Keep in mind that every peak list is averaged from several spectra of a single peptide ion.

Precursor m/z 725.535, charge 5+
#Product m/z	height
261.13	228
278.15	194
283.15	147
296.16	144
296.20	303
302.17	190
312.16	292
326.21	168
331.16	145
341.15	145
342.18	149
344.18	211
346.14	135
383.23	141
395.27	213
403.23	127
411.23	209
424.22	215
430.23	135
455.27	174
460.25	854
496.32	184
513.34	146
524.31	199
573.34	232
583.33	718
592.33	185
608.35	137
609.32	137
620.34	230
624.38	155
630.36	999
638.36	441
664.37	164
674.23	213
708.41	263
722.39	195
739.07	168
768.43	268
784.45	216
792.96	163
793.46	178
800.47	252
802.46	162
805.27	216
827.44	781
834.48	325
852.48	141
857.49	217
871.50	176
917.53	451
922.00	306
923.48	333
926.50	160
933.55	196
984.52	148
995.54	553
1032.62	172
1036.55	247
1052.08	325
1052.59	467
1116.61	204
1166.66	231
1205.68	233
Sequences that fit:
1. DAGDDEAMFYDEDYVTALEHGLPPTAGLGIGIDR, fairly confident, 90%
Explained intensity: 25%; Cleavages seen: 8 of 33; Protein match: Lysine--tRNA ligase (lysS, P0A8N3); Order not fixed by the main ion series: D1-A7, F9-L22, P23-A26, G27-L28, I32-R34
Interpreted peaks: 278.15 -> internal PPT-H2O; 296.16 -> internal PPT; 403.23 -> y3; 424.22 -> internal PPTAG; 460.25 -> y4; 573.34 -> y5; 630.36 -> y6; 674.23 -> b7; 800.47 -> y8; 805.27 -> b8; 1052.59 -> y11-NH3; 1166.66 -> y12

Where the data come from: The sample material stems from Escherichia coli. Method used for fragmentation: HCD.